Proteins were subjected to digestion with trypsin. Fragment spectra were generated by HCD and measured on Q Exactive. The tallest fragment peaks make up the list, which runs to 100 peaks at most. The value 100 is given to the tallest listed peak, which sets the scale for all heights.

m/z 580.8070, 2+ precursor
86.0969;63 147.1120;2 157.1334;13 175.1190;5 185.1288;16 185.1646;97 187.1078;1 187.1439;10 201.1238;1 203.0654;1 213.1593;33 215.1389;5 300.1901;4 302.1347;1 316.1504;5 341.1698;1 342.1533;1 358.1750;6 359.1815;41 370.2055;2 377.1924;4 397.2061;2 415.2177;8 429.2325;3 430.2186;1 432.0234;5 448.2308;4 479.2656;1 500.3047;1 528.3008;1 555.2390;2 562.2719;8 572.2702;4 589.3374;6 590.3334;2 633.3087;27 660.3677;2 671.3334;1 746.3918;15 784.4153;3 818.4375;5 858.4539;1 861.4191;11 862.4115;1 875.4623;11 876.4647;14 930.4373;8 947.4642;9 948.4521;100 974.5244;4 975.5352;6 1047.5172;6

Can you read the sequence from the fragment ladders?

The 2+ precursor at m/z 580.8070 corresponds to a neutral mass of 1159.599 Da.

Reading from the C-terminal end, the y series starts at water plus a proton (19.018):
y1 175.1190: +156.1012 = R
y 377.1924: +202.0734 = a gap that may be A + M, or D + S (this step gives no order)
y 448.2308: +71.0384 = A
y 562.2719: +114.0411 = N
y 633.3087: +71.0368 = A
y 746.3918: +113.0831 = L/I
y 861.4191: +115.0273 = D
y 948.4521: +87.0330 = S
y 1047.5172: +99.0651 = V
From the last y ion to the intact peptide (MH+): 113.09 = L/I

b series, N-terminal residue first, counted from a proton (1.007):
b2 213.1593: +212.1520 = a gap that may be L/I + V (this step gives no order)
b3 300.1901: +87.0308 = S
b4 415.2177: +115.0276 = D
b5 528.3008: +113.0831 = L/I
b 784.4153: +256.1145 = tentatively Q + Q
End of the b ladder to MH+ - H2O: 358.18 = a gap that this step does not resolve

Putting the steps together: LVSDLANA<202.0734>R. This is not a full sequence. Each L may be isoleucine.

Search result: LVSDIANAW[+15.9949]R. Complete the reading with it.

202.0734 Da is W[+15.9949], whose residues add up to 202.074.
The whole peptide comes to 1159.599 Da, against 1159.599 measured.

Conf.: 0.90
Fragment assignments: 175.1190 [y1], 377.1924 [y2], 448.2308 [y3], 562.2719 [y4], 633.3087 [y5], 746.3918 [y6], 861.4191 [y7], 948.4521 [y8], 1047.5172 [y9], 213.1593 [b2], 300.1901 [b3], 415.2177 [b4], 528.3008 [b5], 784.4153 [b8], 359.1815 [y2-H2O], 430.2186 [y3-H2O], 930.4373 [y8-H2O], 397.2061 [b4-H2O], 185.1646 [a2], 500.3047 [a5], 157.1334 [int IA-CO], 185.1288 [int IA], 187.1078 [int VS], 203.0654 [int SD], 302.1347 [int VSD], 316.1504 [int SDI], 370.2055 [int IANA], 86.0969 [imm(L/I)]